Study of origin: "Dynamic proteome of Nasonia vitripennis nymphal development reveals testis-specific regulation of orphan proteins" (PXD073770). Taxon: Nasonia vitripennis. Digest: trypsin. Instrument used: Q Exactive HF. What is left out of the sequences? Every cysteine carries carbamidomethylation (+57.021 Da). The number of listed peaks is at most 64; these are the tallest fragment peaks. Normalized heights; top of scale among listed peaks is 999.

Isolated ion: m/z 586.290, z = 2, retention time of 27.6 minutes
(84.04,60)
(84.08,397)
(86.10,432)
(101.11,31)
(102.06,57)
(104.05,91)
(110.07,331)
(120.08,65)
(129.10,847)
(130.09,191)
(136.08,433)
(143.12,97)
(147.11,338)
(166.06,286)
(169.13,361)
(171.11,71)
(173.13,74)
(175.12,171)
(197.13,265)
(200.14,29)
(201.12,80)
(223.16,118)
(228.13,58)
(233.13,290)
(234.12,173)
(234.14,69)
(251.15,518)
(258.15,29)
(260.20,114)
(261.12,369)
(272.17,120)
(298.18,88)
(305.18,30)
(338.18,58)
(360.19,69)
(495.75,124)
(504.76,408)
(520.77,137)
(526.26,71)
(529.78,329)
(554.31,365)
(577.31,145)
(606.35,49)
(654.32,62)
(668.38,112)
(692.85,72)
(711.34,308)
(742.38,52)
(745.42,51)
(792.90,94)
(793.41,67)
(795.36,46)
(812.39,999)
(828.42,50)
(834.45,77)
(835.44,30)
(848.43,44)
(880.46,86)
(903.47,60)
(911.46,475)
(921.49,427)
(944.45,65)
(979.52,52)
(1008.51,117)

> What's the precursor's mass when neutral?
Evaluating 2 × (m/z − 1.00728) gives 1170.565 Da.

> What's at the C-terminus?
R, that is, arginine.

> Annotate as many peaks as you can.
y1 (175.12), y4 (526.26), y5 (654.32), y6 (711.34), y7 (812.39), y8 (911.46), y9 (1008.51), y9(2+) (504.76), b2 (261.12), b3 (360.19), y7-17 (795.36), y9-18(2+) (495.75), a2 (233.13), internal VTG (258.15), internal PVT (298.18), imm. Q-17 (84.04), imm. Y (136.08)

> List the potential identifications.
1) YPVTGQTYSR 0.99
Likely also present: IHSLDSTLASK (2+, m/z 586.32): y1 (147.11), y2 (234.14), b2 (251.15), y3 (305.18), b3 (338.18), y6 (606.35), y8 (834.45), y9 (921.49)